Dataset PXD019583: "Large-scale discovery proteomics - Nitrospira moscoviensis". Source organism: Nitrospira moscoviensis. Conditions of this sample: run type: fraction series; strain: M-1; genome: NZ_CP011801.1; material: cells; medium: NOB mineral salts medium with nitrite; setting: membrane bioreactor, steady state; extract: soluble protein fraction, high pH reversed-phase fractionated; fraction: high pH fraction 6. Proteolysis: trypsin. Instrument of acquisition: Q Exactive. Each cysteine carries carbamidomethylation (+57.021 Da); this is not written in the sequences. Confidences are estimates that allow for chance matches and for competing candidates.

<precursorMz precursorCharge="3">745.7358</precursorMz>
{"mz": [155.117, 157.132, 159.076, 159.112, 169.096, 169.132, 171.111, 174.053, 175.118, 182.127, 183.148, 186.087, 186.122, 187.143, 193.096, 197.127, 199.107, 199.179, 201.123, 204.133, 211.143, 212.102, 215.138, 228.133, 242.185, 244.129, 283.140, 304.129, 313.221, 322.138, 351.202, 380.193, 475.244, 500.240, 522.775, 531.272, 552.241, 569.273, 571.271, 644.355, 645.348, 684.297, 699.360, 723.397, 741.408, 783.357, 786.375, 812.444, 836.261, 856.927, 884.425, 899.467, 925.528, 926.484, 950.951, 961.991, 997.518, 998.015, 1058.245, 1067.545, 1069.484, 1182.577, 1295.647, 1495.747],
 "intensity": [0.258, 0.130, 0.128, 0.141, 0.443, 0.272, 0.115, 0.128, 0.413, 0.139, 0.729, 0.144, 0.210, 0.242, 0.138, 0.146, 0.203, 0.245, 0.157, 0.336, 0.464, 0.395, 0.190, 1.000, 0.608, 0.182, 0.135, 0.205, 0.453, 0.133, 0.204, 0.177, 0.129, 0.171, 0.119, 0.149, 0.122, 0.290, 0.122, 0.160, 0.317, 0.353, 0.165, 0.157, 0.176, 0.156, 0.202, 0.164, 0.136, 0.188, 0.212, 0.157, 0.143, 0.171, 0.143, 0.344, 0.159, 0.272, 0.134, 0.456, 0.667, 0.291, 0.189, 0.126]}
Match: IKAPISSDKLIGQTVDW(diox)FGK
Probability: 90%
Close rivals: none in contention
PTMs: dioxidation on W17; Chemical formula: C102H163N25O31; Bond coverage: 13 of 19; Taxon: Nitrospira moscoviensis; Order not shown by the fragments: I1-K2, P4-I5, S6-D8, G12-Q13, G19-K20
Assigned peaks:
y2: 204.133
y3: 351.202
y4: 569.273
y5: 684.297
y6: 783.357
y7: 884.425
y9: 1069.484
y10: 1182.577
y11: 1295.647
y15++: 856.927
y17++: 961.991
y18++: 997.518
b2: 242.185
b3: 313.221
b8: 812.444
y2-H2O: 186.122
y4-NH3: 552.241
b4-NH3++: 197.127
y18++ 13C: 998.015